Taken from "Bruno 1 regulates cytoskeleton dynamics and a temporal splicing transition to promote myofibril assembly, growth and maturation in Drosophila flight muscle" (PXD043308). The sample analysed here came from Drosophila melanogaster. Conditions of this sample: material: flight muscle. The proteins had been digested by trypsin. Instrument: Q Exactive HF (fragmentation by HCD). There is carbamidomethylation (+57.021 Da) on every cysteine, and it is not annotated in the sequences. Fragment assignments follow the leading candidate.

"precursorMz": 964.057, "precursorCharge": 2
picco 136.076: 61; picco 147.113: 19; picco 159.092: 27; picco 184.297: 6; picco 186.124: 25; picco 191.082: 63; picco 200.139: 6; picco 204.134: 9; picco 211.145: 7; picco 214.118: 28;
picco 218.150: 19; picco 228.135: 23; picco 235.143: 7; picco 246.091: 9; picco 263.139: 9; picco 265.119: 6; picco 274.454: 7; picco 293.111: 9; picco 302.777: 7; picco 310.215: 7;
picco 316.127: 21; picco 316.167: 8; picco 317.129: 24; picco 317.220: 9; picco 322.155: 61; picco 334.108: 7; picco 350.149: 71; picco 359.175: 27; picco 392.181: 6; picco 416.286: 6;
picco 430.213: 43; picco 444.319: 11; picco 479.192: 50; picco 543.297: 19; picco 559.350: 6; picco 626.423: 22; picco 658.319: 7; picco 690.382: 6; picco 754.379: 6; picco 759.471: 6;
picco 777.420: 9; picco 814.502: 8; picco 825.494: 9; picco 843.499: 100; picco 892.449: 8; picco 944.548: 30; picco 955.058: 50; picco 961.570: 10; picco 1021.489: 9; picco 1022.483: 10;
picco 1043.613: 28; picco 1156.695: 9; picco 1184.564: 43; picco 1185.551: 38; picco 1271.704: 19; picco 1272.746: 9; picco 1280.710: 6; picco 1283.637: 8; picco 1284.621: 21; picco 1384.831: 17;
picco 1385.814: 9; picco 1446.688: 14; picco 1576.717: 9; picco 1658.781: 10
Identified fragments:
| m/z | ion |
|---|---|
| 147.11 | y1 +K |
| 843.50 | y7 |
| 944.55 | y8 +T |
| 1043.61 | y9 +V |
| 1156.70 | y10 +I |
| 228.14 | b2 +IN |
| 359.18 | b3 +M |
| 430.21 | b4 +A |
| 543.30 | b5 +I |
| 825.49 | y7-H2O |
| 754.38 | b7-NH3 |
| 200.14 | a2 |
| 955.06 | parent-H2O²⁺ |
| 316.17 | MAI internal |
| 317.13 | NMA internal |
Sequence: INMAILDIVTPPLFELK
Reliability: 99%
Modifications: none; Chemical formula: C91H151N19O24S; Calculated mass: 1926.0900 Da; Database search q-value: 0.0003; Organism: Drosophila melanogaster; Order not shown by the fragments: I1-N2, L6-D7, P11-L16
Looks chimeric with: YWEYVYEDSMDLIAK, charge 2, m/z 962.94; its peaks: y2 218.15, b2 350.15, y4 444.32, b3 479.19, y5 559.35, y6 690.38, y7 777.42, y8 892.45, y9 1021.49, y12 1446.69